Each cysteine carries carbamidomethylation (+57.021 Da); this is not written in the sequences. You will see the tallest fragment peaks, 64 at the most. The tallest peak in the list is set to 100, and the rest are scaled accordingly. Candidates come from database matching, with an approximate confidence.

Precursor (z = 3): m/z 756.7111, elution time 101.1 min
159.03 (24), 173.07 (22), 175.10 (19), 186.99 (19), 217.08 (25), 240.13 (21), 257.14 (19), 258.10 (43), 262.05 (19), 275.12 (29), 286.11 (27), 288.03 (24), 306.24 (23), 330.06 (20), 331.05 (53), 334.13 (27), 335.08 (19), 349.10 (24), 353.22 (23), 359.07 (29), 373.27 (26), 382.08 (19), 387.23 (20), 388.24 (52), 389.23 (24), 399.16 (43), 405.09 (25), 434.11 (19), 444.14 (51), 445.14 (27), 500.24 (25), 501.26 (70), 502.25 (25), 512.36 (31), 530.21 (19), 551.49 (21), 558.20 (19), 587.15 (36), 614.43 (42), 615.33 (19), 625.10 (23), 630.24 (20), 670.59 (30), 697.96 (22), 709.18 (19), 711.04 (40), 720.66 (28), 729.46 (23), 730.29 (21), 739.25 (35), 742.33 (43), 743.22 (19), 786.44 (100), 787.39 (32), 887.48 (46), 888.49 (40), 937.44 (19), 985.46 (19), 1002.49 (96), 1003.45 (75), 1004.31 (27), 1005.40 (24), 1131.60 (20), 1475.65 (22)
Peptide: GGFSIFWADDGLDTGDLLLQK (confidence 99%)
Molecular formula: C104H154N24O33; Precursor mass error: +0.2 ppm; Protein match: Cytosolic 10-formyltetrahydrofolate dehydrogenase (ALDH1L1, O75891); Protein's organism: Homo sapiens; Precursor neutral mass: 2267.111 Da
Explained peaks: y7+ 786.44 | y9+ 1002.49 | y9+ M+1 1003.45 | y4+ 501.26 | b4-H2O+ 331.05 | y3+ 388.24 | b5-H2O+ or y8++ 444.14 | y8+ 887.48 | y2-NH3+ 258.10 | b14++ 742.33 | y5+ 614.43 | y11++ 587.15 | y7+ M+1 787.39 | y2+ 275.12 | y4+ M+1 502.25 | imm. W 159.03 | b4+ 349.10 | y6+ 729.46 | y10++ 558.20 | b3+ 262.05 | y2-H2O+ 257.14 | y9-NH3+ 985.46 | y5+ M+1 615.33

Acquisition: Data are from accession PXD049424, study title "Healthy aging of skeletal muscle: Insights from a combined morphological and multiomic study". The sample analysed here came from Homo sapiens. Recorded for this sample: material: skeletal muscle biopsy; clinical group: healthy (no neuromuscular disorder); extract: whole tissue protein lysate, tryptic digest. Protease for the digest: trypsin. Fragmentation: HCD; instrument: Orbitrap Fusion Lumos. Expect fragment mass errors of up to 0.5 m/z.